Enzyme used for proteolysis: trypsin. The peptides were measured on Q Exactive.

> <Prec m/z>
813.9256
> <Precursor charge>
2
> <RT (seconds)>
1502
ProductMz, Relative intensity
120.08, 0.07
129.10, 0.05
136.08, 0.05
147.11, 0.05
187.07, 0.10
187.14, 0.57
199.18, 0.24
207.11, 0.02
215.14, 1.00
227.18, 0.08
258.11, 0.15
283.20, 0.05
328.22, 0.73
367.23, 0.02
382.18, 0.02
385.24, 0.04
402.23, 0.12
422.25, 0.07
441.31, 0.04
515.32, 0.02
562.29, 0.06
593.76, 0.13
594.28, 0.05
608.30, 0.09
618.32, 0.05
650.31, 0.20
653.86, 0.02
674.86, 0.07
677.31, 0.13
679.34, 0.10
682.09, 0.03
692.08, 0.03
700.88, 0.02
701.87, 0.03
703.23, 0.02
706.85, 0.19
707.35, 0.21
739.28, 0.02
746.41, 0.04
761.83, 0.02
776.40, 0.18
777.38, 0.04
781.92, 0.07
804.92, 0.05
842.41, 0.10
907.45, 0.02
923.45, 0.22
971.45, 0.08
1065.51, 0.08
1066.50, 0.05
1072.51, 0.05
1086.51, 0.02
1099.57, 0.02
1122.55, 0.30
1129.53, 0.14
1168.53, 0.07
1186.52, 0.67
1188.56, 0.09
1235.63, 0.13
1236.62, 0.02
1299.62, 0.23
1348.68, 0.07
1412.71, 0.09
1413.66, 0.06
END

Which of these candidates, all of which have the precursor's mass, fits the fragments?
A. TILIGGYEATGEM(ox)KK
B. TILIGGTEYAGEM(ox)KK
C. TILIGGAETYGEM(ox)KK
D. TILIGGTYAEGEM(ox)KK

B; TILIGGTEYAGEM(ox)KK.

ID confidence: very high, 99%
Peaks accounted for: y1-18 129.10, immonium Y 136.08, y1 147.11, int(GE) 187.07, a2 187.14, int(IL-28) 199.18, b2 215.14, int(IL) 227.18, int(AGE) 258.11, b3 328.22, y3 422.25, b4 441.31, y11^2 593.76, y5 608.30, y12-64^2 618.32, y12^2 650.31, y13-64^2 674.86, y6 679.34, y13^2 706.85, y13^2 M+1 707.35, parent-64^2 781.92, parent-18^2 804.92, y7 842.41, y8-64 907.45, y8 971.45, y10-64 1065.51, y9 1072.51, y10 1129.53, y11-18 1168.53, y11 1186.52, y12 1299.62, y13 1412.71